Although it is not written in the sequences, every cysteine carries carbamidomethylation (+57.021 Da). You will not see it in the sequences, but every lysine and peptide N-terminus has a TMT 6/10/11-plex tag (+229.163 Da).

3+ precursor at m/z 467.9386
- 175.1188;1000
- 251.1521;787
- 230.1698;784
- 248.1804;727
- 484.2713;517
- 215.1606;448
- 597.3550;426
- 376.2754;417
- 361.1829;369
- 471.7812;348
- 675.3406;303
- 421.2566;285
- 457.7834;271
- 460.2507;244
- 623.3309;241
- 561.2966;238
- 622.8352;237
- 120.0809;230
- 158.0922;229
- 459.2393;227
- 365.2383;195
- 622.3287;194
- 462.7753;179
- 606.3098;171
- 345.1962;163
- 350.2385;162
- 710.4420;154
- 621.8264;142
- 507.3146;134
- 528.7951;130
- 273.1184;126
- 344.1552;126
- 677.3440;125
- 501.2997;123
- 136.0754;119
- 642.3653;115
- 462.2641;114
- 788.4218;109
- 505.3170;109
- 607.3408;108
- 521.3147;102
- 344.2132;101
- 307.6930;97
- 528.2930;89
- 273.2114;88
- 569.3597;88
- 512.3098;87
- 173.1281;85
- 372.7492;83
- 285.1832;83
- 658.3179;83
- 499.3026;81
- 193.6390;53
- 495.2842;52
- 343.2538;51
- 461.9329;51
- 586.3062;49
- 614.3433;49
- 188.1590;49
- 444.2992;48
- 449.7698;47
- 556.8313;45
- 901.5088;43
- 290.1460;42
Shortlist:
1. RDILNTVADR [near certain]
Modifications: only the fixed ones; Chemical formula: C56[13C]4H105N18[15N]O19; Calculated mass: 1400.7939 Da; Share of listed intensity explained: 56%; Bond coverage: 9 of 9; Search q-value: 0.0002; Source protein: Protein odr-4 homolog (ODR4, Q5SWX8); Organism: Homo sapiens; Residues the ladder does not order: none
Ion assignments: y1 at 175.1188; y2 at 290.1460; y3 at 361.1829; y4 at 460.2507; y5 at 561.2966; y6 at 675.3406; y7 at 788.4218; y8 at 901.5088; b1++ at 193.6390; b2 at 501.2997; b2++ at 251.1521; b3++ at 307.6930; b5++ at 421.2566; b6++ at 471.7812; b7++ at 521.3147; b8++ at 556.8313; b9++ at 614.3433; y1-NH3 at 158.0922; y2-NH3 at 273.1184; y3-NH3 at 344.1552; y6-NH3 at 658.3179; b2-NH3 at 484.2713; b3-NH3 at 597.3550; b4-NH3 at 710.4420; b6-H2O++ at 462.7753; b7-H2O++ at 512.3098; prec-H2O+++ at 461.9329; prec-NH3+++ at 462.2641; intact tag at 230.1698

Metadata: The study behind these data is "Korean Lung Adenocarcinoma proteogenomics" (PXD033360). Organism of origin: Homo sapiens. Experimental condition: material: lung tissue; clinical group: never-smoker lung adenocarcinoma without EGFR or ALK alteration; extract: tryptic peptides, high-pH reversed-phase fraction, global proteome; fraction: 17. Protease used: trypsin. Which instrument and fragmentation? Q Exactive and HCD.